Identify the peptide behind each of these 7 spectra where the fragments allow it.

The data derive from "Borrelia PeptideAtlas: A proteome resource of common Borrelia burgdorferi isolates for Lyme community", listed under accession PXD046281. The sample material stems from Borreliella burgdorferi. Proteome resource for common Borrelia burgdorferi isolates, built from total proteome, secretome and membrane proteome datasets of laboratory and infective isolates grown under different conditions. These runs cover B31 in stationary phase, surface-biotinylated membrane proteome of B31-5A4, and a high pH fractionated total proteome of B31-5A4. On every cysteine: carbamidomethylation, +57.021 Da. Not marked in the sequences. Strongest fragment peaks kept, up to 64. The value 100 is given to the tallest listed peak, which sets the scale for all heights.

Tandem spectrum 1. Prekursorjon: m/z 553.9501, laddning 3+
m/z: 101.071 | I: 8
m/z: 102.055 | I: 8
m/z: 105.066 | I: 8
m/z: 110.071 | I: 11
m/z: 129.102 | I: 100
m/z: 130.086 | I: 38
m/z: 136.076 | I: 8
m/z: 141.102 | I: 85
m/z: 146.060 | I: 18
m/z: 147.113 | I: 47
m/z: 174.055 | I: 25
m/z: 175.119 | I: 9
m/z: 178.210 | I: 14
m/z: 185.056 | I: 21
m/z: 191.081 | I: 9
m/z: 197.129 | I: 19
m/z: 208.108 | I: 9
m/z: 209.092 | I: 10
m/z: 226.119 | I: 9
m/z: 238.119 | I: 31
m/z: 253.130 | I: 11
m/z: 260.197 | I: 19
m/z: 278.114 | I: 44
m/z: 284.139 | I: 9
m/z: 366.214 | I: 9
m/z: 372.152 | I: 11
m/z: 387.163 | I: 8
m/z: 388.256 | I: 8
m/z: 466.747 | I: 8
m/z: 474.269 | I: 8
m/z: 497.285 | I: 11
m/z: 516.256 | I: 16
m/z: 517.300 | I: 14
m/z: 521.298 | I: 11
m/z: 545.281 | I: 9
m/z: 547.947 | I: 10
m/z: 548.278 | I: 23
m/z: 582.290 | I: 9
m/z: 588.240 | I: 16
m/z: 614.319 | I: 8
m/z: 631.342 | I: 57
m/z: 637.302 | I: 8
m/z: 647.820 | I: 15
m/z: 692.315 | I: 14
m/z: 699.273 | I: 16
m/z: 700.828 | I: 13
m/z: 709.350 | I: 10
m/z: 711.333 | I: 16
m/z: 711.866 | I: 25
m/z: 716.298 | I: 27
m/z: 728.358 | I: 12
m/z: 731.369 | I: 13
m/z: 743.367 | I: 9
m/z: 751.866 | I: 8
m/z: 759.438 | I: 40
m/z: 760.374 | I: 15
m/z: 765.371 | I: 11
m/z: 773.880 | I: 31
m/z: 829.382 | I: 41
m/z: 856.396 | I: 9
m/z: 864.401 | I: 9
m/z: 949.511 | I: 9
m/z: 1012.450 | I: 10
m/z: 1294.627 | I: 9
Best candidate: none found

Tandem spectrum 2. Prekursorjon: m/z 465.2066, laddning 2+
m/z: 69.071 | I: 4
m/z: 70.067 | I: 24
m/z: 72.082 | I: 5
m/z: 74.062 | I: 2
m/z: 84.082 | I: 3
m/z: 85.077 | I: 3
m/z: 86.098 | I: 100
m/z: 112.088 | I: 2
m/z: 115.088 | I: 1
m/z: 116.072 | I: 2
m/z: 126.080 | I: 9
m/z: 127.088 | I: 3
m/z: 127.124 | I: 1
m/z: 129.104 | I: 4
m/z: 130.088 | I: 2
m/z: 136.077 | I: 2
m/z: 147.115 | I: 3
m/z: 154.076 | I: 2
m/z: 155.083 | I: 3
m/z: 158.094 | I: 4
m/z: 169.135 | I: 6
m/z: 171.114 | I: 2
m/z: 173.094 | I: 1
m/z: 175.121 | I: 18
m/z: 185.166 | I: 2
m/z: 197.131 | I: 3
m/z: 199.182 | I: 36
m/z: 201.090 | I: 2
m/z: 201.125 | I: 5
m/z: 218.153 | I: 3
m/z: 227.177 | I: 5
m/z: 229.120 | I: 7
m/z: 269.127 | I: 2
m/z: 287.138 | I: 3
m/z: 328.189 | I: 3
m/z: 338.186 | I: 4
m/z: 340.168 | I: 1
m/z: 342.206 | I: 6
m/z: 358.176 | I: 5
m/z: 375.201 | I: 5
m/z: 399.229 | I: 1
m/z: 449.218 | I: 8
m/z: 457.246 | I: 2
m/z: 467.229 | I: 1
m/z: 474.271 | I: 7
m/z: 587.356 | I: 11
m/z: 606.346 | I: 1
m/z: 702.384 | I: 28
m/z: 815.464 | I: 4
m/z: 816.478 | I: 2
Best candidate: no peptide assigned

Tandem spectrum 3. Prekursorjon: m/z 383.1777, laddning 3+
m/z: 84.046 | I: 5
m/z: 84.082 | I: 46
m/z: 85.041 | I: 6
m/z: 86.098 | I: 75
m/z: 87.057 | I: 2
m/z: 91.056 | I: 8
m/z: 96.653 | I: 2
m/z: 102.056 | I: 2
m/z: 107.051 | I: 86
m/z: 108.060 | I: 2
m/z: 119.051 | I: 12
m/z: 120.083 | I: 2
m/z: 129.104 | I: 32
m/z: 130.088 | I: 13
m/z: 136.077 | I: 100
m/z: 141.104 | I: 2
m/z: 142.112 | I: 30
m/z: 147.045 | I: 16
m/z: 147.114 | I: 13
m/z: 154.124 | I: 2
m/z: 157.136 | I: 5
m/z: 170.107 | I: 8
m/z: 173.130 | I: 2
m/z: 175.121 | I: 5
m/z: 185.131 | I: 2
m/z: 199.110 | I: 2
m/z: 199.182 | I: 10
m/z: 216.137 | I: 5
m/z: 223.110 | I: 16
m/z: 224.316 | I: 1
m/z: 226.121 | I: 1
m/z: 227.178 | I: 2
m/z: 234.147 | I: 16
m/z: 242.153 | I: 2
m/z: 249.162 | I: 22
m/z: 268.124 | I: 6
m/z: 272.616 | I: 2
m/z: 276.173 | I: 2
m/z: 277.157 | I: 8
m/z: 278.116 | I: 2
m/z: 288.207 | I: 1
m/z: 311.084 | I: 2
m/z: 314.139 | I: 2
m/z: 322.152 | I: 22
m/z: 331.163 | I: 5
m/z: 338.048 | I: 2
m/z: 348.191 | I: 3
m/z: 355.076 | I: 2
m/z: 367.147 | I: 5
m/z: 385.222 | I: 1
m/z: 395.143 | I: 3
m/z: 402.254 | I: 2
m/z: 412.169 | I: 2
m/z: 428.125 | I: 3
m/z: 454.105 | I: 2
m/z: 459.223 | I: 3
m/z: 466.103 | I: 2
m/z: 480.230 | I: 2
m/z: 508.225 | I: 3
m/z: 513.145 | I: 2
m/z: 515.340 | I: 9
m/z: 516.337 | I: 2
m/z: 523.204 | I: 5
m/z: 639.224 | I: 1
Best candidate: no reliable match

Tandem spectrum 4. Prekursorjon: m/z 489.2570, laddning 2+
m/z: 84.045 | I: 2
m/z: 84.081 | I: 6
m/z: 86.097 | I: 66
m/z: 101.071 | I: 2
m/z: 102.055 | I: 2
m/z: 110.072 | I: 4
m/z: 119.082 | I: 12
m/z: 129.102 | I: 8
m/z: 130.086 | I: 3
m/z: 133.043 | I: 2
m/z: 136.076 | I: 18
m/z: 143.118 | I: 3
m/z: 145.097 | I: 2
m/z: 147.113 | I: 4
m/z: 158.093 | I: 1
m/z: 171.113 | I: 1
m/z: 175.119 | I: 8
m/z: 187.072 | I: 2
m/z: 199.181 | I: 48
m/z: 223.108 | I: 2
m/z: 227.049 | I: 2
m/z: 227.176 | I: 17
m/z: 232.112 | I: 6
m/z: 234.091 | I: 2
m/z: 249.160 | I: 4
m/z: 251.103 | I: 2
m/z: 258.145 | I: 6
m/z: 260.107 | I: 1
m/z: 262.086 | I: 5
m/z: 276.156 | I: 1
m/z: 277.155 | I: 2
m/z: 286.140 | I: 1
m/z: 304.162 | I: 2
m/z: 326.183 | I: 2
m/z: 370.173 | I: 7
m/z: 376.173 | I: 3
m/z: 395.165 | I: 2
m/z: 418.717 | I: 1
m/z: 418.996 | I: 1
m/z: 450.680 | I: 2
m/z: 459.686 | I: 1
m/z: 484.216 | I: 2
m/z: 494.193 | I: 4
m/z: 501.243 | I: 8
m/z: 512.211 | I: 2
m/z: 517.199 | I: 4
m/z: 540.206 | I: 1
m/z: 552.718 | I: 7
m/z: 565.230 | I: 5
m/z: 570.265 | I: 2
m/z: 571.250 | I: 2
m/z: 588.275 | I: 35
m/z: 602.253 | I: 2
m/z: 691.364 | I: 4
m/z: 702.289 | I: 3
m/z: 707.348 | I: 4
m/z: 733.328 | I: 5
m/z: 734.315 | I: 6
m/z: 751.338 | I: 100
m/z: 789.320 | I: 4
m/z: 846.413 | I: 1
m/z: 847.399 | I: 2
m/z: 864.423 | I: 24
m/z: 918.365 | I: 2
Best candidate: LIY(ph)LFTK (confidence 0.90); else LIYLFT(ph)K (confidence 0.05)
These differ only in where the modification sits.
Molecular formula: C46H73N8O13P
Matched intensity: 62%
Cleavages seen: 3 of 6
Fragment annotation (best match): 147.113 is y(1) | 751.338 is y(5) | 376.173 is y(5)(2+) | 864.423 is y(6) | 227.176 is b(2) | 129.102 is y(1)-18 | 130.086 is y(1)-17 | 733.328 is y(5)-18 | 734.315 is y(5)-17 | 846.413 is y(6)-18 | 847.399 is y(6)-17 | 199.181 is a(2) | 84.081 is immonium K-17 | 86.097 is immonium L/I | 136.076 is immonium Y

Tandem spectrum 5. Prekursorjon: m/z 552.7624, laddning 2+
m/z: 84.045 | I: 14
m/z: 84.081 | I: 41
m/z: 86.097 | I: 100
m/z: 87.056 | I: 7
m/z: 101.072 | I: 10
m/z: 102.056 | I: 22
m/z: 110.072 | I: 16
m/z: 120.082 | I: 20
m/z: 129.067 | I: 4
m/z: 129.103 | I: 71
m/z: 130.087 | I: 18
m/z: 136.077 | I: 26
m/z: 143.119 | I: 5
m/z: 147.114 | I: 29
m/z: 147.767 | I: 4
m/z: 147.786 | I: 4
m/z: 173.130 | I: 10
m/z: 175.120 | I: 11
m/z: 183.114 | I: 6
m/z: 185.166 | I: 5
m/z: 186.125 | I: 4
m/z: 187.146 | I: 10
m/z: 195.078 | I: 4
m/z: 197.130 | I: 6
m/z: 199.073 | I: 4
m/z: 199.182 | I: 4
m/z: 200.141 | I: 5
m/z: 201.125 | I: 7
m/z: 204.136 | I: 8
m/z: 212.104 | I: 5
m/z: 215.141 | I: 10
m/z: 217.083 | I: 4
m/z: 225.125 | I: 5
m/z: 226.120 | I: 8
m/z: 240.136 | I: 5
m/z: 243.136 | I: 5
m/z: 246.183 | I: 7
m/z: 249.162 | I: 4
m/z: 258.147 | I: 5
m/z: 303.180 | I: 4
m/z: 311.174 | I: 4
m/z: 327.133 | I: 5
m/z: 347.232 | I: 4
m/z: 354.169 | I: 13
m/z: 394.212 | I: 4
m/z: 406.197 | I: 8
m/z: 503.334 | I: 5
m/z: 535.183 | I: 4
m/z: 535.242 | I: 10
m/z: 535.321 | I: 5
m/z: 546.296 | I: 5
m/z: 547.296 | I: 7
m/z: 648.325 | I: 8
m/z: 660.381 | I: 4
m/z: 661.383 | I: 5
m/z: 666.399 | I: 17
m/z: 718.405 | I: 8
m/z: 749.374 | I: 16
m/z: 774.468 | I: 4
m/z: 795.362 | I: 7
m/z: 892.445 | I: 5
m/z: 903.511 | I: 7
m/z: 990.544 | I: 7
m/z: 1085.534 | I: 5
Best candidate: no reliable match

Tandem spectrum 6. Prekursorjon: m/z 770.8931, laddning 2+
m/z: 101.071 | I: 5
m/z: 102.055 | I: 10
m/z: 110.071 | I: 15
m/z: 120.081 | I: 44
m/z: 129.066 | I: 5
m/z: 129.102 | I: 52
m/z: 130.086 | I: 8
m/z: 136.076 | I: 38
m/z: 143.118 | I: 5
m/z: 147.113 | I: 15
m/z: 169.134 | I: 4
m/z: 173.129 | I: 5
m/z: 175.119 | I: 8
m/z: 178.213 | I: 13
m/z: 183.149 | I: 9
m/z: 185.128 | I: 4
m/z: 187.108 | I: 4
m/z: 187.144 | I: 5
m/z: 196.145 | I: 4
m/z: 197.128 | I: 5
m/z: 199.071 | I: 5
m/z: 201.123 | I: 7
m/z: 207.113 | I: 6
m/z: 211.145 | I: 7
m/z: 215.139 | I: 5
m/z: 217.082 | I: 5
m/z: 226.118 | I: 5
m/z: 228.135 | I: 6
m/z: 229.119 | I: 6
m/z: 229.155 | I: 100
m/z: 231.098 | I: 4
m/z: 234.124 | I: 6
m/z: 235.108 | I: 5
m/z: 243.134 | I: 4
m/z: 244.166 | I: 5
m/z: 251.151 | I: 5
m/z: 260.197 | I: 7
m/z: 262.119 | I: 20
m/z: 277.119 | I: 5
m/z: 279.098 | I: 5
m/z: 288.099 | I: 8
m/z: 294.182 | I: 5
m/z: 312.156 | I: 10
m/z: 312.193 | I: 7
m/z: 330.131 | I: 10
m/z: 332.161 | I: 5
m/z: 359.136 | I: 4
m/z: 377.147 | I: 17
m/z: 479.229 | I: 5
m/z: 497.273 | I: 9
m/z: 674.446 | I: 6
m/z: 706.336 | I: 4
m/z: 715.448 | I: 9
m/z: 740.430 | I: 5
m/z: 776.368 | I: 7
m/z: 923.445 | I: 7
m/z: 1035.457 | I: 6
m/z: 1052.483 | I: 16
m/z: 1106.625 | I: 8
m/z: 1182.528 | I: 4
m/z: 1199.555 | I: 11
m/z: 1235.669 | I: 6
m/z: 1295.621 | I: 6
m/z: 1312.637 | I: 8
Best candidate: unidentified

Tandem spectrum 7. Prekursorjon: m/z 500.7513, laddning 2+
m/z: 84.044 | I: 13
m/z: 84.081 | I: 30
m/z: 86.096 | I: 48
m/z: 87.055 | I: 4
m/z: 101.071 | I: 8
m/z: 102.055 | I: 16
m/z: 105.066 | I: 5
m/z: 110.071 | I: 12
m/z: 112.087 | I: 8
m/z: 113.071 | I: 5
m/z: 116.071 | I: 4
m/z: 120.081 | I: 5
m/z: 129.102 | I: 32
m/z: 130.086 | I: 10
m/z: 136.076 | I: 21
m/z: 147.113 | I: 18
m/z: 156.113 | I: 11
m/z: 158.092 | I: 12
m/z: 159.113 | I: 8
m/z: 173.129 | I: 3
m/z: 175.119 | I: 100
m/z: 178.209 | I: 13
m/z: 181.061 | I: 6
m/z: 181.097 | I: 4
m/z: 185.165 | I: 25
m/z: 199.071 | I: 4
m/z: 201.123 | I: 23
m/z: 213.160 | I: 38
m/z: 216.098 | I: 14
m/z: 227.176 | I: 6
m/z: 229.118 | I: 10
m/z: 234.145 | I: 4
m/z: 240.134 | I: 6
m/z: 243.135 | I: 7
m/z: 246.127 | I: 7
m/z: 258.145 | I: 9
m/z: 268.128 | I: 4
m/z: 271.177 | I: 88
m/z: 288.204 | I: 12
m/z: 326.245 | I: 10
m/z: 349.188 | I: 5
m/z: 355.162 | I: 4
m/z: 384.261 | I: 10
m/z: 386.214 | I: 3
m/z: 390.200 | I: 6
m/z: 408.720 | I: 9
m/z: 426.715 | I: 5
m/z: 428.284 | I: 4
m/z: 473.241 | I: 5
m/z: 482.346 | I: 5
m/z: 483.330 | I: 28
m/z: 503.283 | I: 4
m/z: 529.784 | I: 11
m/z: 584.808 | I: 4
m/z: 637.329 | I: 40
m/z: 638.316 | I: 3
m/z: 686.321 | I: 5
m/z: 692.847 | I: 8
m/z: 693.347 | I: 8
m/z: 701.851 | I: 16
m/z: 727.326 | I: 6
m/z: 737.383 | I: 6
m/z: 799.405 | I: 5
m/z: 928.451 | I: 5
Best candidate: (ac)-ISFT(ph)AALR (confidence 0.98)
Molecular formula: C42H70N11O15P
Matched intensity: 33%
Cleavages seen: 4 of 7
Fragment annotation: 175.119 is y(1) | 288.204 is y(2) | 243.135 is b(2) | 390.200 is b(3) | 158.092 is y(1)-17 | 271.177 is y(2)-17 | 473.241 is b(4)-98 | 86.096 is immonium L/I | 112.087 is immonium R-17 | 120.081 is immonium F